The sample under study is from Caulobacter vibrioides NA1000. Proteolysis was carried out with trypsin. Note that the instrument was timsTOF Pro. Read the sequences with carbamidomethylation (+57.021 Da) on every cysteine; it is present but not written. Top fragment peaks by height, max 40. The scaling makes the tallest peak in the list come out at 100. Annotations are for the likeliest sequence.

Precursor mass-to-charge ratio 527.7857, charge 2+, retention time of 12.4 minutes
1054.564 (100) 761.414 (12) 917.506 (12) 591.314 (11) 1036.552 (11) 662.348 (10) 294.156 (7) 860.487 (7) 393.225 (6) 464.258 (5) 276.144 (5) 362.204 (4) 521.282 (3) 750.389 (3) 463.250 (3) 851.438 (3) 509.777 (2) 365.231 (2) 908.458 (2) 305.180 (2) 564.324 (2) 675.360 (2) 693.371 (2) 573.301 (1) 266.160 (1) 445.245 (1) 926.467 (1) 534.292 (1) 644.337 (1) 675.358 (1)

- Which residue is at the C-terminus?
  Residue: lysine (K).

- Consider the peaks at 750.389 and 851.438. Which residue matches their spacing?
  A difference of 101.049 is observed; it matches threonine (T), residue mass 101.048.

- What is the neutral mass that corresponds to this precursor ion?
  By the relation M = (m/z − 1.00728) × 2, M is 1053.557 Da.

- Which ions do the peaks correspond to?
  a3 at 266.160, b3-H2O at 276.144, b3 at 294.156, y3 at 305.180, y4 at 362.204, a4 at 365.231, b4 at 393.225, y5-H2O at 445.245, y5 at 463.250, b5 at 464.258, b6 at 521.282, y6 at 534.292, y7-H2O at 573.301, y7 at 591.314, y8-H2O at 644.337, y8 at 662.348, b8-H2O at 675.358, b8 at 693.371, b9 at 750.389, y9 at 761.414, b10 at 851.438, y10 at 860.487, b11 at 908.458, y11 at 917.506, precursor at 1054.564

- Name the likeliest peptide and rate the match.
  HGVVAGATGTGK
Conf.: 99%
Close rivals: none found

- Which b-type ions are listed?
  b3, b4, b5, b6, b8, b9, b10 and b11.

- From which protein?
  HerA helicase-related ATPase (CCNA_00088, A0A0H3C2P9), residues 29 to 40.

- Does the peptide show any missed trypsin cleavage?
  None present.

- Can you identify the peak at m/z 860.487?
  m/z 860.487, ion y10, the last 10 residues (VVAGATGTGK), charge 1+.